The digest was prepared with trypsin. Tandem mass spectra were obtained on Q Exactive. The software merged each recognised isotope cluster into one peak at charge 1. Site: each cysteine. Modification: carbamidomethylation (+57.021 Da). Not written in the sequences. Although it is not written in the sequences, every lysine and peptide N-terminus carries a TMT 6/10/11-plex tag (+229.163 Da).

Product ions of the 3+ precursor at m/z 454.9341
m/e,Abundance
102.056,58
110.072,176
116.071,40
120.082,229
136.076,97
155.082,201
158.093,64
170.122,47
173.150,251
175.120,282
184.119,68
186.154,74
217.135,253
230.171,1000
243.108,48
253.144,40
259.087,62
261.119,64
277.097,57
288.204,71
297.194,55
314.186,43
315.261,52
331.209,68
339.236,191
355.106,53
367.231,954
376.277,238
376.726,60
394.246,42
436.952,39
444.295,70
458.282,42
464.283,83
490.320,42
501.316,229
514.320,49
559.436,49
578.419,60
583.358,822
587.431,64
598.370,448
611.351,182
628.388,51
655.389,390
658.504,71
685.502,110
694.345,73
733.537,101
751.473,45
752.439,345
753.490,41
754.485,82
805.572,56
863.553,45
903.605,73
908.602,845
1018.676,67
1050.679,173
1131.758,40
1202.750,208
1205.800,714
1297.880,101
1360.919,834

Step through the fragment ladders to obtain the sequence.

For the precursor at m/z 454.9341 in charge state 3+, the neutral mass is 1361.780 Da.

y series from the C-terminal end, starting value H2O + H+ (19.018):
y1 175.120: +156.102 = R
y 331.209: +156.089 = a gap that could be R, or G + V
y 444.295: +113.086 = L/I
y 501.316: +57.021 = G
y 598.370: +97.054 = P
y 655.389: +57.019 = G
y 752.439: +97.050 = P
Delta (MH+ - last y): 610.35 = residues left unassigned

b series, read from the N-terminus, beginning at a proton (1.007):
b1 367.231: +366.224 = H with the terminal +229.16
b2 464.283: +97.052 = P
b3 611.351: +147.068 = F

So far the sequence reads HPFPGPGL[156.089 Da]R, with masses in place of the unread parts. L is written for L/I.

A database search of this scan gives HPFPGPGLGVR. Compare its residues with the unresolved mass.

Gap 156.089 -> GV (156.090)
Total: 1361.777 Da calculated, 1361.780 Da from the precursor.

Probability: 0.99
Ion assignments: 110.07 -> imm H, 120.08 -> imm F, 155.08 -> int PG, 158.09 -> y1-NH3, 175.12 -> y1, 184.12 -> b1^2, 230.17 -> cleaved tag, 314.19 -> y3-NH3, 331.21 -> y3, 339.24 -> a1, 367.23 -> b1, 376.73 -> y8^2, 444.30 -> y4, 464.28 -> b2, 501.32 -> y5, 583.36 -> a3, 598.37 -> y6, 611.35 -> b3, 655.39 -> y7, 752.44 -> y8